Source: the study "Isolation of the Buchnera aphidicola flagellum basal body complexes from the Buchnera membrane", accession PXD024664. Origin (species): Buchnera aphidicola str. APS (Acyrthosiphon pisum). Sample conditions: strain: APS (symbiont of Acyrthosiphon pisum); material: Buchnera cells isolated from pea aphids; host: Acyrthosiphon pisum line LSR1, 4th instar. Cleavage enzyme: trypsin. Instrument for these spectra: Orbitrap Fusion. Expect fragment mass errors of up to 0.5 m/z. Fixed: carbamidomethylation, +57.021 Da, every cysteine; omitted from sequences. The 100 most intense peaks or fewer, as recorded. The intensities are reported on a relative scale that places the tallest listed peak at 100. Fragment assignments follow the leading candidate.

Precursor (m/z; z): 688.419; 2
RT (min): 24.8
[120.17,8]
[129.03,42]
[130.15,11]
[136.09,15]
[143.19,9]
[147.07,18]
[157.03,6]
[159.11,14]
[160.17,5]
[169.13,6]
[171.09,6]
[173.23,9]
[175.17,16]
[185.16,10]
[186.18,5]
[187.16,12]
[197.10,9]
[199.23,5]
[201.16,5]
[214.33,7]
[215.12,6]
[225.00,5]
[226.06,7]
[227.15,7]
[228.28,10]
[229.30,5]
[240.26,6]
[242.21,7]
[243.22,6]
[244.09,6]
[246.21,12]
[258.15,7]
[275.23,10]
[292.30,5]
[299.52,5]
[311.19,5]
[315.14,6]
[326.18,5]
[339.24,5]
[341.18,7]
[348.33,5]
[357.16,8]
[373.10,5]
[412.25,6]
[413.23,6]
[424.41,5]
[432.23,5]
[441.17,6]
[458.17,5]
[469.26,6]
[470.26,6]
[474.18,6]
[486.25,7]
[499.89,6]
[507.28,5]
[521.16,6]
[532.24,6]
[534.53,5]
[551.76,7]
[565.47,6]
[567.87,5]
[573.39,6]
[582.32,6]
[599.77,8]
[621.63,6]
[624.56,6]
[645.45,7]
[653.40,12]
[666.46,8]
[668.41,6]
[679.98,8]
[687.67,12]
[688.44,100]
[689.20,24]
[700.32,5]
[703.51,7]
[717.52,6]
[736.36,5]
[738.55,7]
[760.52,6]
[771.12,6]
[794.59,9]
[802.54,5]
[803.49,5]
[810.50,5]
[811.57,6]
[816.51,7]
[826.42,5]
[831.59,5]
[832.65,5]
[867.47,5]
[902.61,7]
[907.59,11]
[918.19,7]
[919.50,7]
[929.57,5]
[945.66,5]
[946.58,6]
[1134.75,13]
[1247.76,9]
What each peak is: y1 147.07 | y2 275.23 | y6 794.59 | y7 907.59 | y9 1134.75 | y10 1247.76 | y10²⁺ 624.56 | b2 242.21 | b4 469.26 | b5 582.32 | y1-H2O 129.03 | b3-NH3 339.24 | b5-NH3 565.47 | a2 214.33 | immonium Y 136.09
Suggested sequence: KINIINEIYKK (prob. 99%)
Mods: none; Molecular formula: C64H110N16O17; Monoisotopic mass: 1374.8235 Da; Cleavages seen: 6 of 10; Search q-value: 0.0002; Protein: RutC family protein BU371 (BU371, P57452); Residues: 83-93; Residues the ladder does not order: N3-I4, N6-Y9